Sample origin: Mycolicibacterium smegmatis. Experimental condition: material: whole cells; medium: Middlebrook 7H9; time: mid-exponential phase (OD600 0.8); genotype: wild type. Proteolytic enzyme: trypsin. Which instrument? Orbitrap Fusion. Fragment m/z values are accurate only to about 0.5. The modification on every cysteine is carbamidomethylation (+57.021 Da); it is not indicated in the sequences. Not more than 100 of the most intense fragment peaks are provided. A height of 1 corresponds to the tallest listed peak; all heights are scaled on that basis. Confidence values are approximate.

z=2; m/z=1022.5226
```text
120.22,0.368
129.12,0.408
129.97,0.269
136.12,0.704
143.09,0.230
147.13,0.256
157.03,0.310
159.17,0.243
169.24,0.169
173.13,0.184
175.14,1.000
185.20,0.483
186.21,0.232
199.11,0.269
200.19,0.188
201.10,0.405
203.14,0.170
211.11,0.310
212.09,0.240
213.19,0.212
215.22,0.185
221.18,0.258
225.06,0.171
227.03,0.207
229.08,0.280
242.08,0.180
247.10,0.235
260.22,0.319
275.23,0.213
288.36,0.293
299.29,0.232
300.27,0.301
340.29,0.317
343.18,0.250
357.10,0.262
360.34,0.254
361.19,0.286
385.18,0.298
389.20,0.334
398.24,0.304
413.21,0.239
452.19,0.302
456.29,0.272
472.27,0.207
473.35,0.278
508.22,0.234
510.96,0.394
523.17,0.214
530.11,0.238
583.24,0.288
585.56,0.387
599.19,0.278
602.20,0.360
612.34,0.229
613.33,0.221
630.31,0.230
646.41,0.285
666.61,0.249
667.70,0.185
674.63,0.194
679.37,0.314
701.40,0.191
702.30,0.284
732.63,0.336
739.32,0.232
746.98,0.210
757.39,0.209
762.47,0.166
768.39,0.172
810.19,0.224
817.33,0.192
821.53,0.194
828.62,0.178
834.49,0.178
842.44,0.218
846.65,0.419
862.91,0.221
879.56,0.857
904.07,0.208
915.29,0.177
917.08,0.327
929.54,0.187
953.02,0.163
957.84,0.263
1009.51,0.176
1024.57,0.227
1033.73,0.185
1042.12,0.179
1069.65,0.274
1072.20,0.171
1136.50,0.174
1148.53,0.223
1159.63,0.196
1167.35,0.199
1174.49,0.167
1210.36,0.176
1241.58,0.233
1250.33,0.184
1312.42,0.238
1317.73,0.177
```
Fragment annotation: 143.09 -> b2 | 175.14 -> y1 | 288.36 -> y2 | 361.19 -> a4 | 389.20 -> b4 | 585.56 -> y5 | 702.30 -> b7 | 757.39 -> y7 | 817.33 -> b8 | 828.62 -> y8 | 1069.65 -> y10
Suggested sequence: AAMDALEDGTIQAGDVVVIR (0.90)
Formula: C86H146N24O31S | Theoretical neutral mass: 2043.0307 Da | Error: -0.0 ppm | Explained intensity: 14% | Organism: Mycolicibacterium smegmatis